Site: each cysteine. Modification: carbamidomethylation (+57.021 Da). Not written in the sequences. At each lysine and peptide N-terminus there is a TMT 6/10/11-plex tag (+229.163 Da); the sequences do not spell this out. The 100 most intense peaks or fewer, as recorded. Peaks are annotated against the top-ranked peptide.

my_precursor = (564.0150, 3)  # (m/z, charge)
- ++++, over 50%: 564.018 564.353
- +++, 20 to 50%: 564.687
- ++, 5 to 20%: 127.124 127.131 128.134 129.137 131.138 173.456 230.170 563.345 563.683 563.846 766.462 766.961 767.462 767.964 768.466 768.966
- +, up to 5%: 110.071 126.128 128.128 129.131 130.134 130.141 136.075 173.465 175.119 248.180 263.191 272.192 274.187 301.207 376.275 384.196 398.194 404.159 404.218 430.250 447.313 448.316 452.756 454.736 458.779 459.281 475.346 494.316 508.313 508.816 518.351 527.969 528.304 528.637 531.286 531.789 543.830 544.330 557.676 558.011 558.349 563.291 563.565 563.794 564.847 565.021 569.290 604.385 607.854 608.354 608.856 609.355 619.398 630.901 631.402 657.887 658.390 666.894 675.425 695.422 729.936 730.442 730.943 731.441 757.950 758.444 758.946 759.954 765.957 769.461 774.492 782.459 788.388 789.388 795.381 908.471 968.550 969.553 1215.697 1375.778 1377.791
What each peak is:
376.275	y1 +K
475.346	y2 +V
604.385	y3 +E
675.425	y4 +A
774.492	y5 +V
630.901	y7++ +KE
695.422	y8++ +E
301.207	b1 +A
430.250	b2 +E
458.779	b4++ +KE
508.313	b5++ +V
543.830	b6++ +A
1215.697	b7 +E
608.354	b7++
657.887	b8++ +V
564.018	precursor+++
230.170	cleaved tag
126.128	reporter
127.124	reporter
127.131	reporter
128.128	reporter
128.134	reporter
129.131	reporter
129.137	reporter
130.134	reporter
130.141	reporter
131.138	reporter
459.281	b4++ M+1
508.816	b5++ M+1
544.330	b6++ M+1
564.353	precursor+++ M+1
564.687	precursor+++ M+2
565.021	precursor+++ M+3
608.856	b7++ M+1
609.355	b7++ M+2
631.402	y7++ M+1
658.390	b8++ M+1
Match: AEKEVAEVK
Reliability: confident
Other contenders: n/a
Modified residues: only the fixed ones
Elemental formula: C67[13C]12H135N14[15N]3O22
Theoretical neutral mass: 1689.0281 Da
Intensity explained: 63%
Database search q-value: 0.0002
Organism: Homo sapiens
Precursor neutral mass: 1689.023 Da
Stretches of unproven order: K3-E4

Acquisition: Organism: Homo sapiens. Sample details: material: sperm from semen; clinical group: normal. enzyme=trypsin. Fragmentation by HCD; spectra measured on Orbitrap Fusion.